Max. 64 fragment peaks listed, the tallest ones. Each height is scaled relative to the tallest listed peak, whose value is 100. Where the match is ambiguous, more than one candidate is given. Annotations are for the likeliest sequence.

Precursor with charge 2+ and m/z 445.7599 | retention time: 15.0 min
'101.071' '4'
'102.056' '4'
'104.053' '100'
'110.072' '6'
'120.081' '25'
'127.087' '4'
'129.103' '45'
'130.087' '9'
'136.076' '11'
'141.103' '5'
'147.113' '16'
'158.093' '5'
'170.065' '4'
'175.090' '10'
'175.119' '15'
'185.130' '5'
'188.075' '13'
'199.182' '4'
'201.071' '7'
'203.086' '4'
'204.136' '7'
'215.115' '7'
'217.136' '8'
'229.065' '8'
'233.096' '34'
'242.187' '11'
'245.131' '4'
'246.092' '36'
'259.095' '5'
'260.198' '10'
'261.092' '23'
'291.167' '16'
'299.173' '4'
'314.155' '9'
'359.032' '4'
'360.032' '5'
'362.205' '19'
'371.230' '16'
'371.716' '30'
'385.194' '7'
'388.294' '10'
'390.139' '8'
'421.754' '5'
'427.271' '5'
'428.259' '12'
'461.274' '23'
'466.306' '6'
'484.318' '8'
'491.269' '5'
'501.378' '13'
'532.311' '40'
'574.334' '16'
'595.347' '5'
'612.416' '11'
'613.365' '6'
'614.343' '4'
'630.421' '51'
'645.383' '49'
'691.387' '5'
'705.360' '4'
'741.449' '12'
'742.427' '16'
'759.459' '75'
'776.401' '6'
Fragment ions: y1 +K (147.113), y2 +L (260.198), y3 +K (388.294), y4 +L (501.378), y5 +E (630.421), y6 +E (759.459), b2 +ME (261.092), b3 +E (390.139), y1-H2O (129.103), y1-NH3 (130.087), y2-H2O (242.187), y5-H2O (612.416), y6-H2O (741.449), y6-H2O 2+ (371.230), a2 (233.096), int. EE (259.095), int. ELKL (484.318), imm E (102.056), imm M (104.053)
Putative peptide: MEELKLK, very strong
Elemental formula: C39H71N9O12S
Mass error: +12.3 ppm
Matched intensity: 48%
Bonds covered: 6 of 6
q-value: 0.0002
Protein: Heavy-metal transport ATPase related protein (MMP1164, Q6LY29)
Residues: 5-11
Precursor neutral mass: 889.505 Da
Probable co-eluting peptide: MNIAVASGK (2+, m/z 445.74): y2 (204.136), b2 (246.092), y3 (291.167), y4 (362.205), y5 (461.274), y6 (532.311)

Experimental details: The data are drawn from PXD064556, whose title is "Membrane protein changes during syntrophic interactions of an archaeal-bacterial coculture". Organisms in this study: Nitratidesulfovibrio vulgaris str. Hildenborough and Methanococcus maripaludis S2. The sample: material: whole cells; medium: CCMA medium, anaerobic, 37 °C; time: stationary phase. Digestion enzyme: trypsin. Measured on Orbitrap Exploris 480 (HCD).